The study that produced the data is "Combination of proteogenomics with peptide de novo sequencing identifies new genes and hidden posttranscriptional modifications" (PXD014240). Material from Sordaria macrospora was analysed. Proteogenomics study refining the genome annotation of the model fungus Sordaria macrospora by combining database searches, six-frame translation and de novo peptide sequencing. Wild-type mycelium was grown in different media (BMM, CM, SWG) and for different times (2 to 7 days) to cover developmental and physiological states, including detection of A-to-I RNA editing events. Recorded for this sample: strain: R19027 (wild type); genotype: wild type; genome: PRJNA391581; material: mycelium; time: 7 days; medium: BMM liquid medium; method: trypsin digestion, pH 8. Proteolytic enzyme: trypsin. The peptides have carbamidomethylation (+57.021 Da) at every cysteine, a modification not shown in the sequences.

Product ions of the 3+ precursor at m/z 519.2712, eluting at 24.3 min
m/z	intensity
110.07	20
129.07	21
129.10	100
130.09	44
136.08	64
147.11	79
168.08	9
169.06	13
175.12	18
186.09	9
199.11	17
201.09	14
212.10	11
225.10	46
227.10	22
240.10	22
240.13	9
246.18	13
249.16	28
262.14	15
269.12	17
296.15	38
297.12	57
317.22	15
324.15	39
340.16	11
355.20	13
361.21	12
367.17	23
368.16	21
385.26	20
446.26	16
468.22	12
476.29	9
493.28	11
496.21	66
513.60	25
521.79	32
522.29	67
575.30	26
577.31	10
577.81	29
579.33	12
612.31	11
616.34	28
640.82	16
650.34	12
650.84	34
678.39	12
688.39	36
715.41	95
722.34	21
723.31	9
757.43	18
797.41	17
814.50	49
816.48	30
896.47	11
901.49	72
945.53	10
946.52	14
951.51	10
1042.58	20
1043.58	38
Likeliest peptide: QGAGAEPEKLEEAVK
Reliability: 99%
Theoretical neutral mass: 1554.7890 Da
Matched intensity: 41%
Bonds covered: 11 of 14
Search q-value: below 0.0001
Source protein: Alanine--tRNA ligase (ALA1, A0A8S8ZG11)
Location: 1073-1087
Organism: Sordaria macrospora
Observed mass: 1554.792 Da
Residues the ladder does not order: Q1-G2, G4-E6
Labelled peaks:
129.10 → y1-H2O
130.09 → y1-NH3
147.11 → y1
168.08 → b2-H2O
169.06 → b2-NH3
186.09 → b2
240.10 → b3-NH3
246.18 → y2
297.12 → b4-NH3
317.22 → y3
355.20 → internal-PEK
367.17 → b5-H2O
368.16 → b5-NH3
446.26 → y4
496.21 → b6-H2O
513.60 → parent-NH3^3+
521.79 → y9^2+
575.30 → y5
577.31 → y10-H2O^2+
650.34 → y12^2+
688.39 → y6
816.48 → y7
945.53 → y8
1042.58 → y9
Probably mixed in: SHGLALVVDK, 2+, precursor 519.80. Ions: b2 225.10, y2 262.14, y3 361.21, b6 579.33, b7 678.39, y8 814.50